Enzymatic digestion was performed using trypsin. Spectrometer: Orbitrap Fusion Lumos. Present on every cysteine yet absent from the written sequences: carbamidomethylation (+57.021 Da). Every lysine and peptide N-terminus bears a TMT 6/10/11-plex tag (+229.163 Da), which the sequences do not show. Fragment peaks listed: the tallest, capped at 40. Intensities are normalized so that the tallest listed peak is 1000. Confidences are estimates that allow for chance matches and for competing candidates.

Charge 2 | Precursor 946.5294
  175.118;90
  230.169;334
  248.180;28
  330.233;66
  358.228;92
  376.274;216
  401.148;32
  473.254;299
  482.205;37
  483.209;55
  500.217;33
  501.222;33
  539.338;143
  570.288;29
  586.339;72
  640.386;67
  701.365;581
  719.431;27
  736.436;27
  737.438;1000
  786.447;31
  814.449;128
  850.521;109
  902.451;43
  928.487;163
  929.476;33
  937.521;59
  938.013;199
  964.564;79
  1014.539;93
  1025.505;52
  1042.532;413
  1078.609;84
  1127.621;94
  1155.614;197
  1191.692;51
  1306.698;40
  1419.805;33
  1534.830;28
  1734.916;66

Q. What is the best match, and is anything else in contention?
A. QDLDINNIPTYK (very high)

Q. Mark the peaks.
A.
230.169 → whole tag
330.233 → a1
358.228 → b1
376.274 → y1
473.254 → b2
539.338 → y2
586.339 → b3
640.386 → y3
701.365 → b4
719.431 → y4-H2O
737.438 → y4
814.449 → b5
850.521 → y5
928.487 → b6
937.521 → precursor-H2O²⁺
938.013 → precursor-NH3²⁺
964.564 → y6
1014.539 → a7
1025.505 → b7-NH3
1042.532 → b7
1078.609 → y7
1127.621 → a8
1155.614 → b8
1191.692 → y8
1419.805 → y10
1534.830 → y11

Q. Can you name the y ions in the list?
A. y1, y2, y3, y4, y5, y6, y7, y8, y10 and y11.

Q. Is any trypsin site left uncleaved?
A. No missed cleavages.

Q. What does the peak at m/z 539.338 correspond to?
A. The peak at m/z 539.338 is y2: the last 2 residues (YK), charge 1+.

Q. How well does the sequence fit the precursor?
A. Using the theoretical m/z of 946.5301, one obtains an error of -0.8 ppm.